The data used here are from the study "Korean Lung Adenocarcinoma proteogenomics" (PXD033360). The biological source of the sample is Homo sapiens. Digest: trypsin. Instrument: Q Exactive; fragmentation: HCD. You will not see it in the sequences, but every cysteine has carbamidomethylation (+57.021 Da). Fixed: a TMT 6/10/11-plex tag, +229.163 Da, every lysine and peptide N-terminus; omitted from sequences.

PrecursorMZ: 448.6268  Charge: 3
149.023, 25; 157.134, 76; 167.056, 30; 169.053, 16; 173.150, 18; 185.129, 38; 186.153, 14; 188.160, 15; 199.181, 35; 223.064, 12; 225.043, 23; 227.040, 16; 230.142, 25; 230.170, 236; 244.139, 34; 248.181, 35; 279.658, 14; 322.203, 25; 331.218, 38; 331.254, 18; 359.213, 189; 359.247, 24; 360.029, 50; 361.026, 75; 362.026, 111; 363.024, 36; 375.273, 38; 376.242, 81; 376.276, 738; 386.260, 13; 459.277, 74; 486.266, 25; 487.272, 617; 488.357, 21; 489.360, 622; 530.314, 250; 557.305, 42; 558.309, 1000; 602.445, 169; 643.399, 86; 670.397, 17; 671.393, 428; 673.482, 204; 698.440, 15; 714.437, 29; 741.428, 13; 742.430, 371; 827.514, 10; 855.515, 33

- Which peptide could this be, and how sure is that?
  * EQAIALLK (almost certain)

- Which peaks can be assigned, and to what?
  157.134 = internal AI-CO, 185.129 = internal AI, 230.170 = tag ion, 331.218 = a1+, 359.213 = b1+, 359.247 = y1-NH3+, 376.276 = y1+, 459.277 = a2+, 487.272 = b2+, 489.360 = y2+, 530.314 = a3+, 558.309 = b3+, 602.445 = y3+, 643.399 = a4+, 671.393 = b4+, 673.482 = y4+, 714.437 = a5+, 742.430 = b5+, 827.514 = a6+, 855.515 = b6+

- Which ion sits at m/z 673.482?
  The signal at m/z 673.482 corresponds to y4+, namely the last 4 residues (ALLK), charge 1+.

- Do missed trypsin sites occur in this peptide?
  Zero missed sites.

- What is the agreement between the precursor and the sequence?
  From the calculated m/z, 448.6269, an error of -0.3 ppm follows.